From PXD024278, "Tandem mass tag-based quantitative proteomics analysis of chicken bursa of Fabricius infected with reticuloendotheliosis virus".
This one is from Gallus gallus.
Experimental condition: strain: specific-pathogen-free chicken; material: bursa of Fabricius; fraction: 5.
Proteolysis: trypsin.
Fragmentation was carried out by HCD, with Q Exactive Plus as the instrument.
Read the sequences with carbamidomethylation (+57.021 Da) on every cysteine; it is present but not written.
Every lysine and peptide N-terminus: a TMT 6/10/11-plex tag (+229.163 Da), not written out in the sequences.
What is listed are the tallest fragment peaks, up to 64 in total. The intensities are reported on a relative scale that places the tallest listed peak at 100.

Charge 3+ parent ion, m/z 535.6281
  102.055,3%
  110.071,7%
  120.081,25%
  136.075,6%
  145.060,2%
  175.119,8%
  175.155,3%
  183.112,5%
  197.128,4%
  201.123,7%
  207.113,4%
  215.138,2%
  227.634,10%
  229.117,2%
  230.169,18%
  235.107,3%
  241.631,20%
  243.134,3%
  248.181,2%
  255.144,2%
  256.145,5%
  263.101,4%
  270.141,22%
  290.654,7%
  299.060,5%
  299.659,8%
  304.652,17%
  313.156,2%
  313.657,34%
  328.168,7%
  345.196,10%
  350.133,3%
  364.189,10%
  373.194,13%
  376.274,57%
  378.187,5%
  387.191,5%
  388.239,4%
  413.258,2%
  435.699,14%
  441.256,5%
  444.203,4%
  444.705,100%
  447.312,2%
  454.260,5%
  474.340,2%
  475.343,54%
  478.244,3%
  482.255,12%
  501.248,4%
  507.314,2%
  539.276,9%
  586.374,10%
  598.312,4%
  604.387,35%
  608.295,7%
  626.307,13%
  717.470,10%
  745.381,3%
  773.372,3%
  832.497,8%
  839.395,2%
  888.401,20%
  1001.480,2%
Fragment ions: [(376.27, "y1"), (475.34, "y2"), (604.39, "y3"), (717.47, "y4"), (832.50, "y5"), (345.20, "b1"), (482.26, "b2"), (241.63, "b2^2"), (539.28, "b3"), (270.14, "b3^2"), (626.31, "b4"), (313.66, "b4^2"), (773.37, "b5"), (387.19, "b5^2"), (888.40, "b6"), (444.71, "b6^2"), (1001.48, "b7"), (501.25, "b7^2"), (586.37, "y3-H2O"), (608.30, "b4-H2O"), (304.65, "b4-H2O^2"), (378.19, "b5-H2O^2"), (435.70, "b6-H2O^2"), (454.26, "a2"), (598.31, "a4"), (745.38, "a5"), (145.06, "int(GS)"), (201.12, "int(DL-CO)"), (207.11, "int(SF-CO)"), (215.14, "int(LE-CO)"), (229.12, "int(DL)"), (235.11, "int(SF)"), (243.13, "int(LE)"), (263.10, "int(FD)"), (350.13, "int(SFD)"), (102.06, "immonium E"), (110.07, "immonium H"), (120.08, "immonium F"), (230.17, "tag ion")]
Candidates:
#1 DHGSFDLEVK [very high]
Calculated monoisotopic mass: 1603.8612 Da; Mass error: +0.8 ppm; Share of listed intensity explained: 82%; Source protein: Bactericidal permeability-increasing protein (CDK5RAP1, A0A8V0YR14); Organism: Gallus gallus; Observed mass: 1603.862 Da; Order taken from the database: none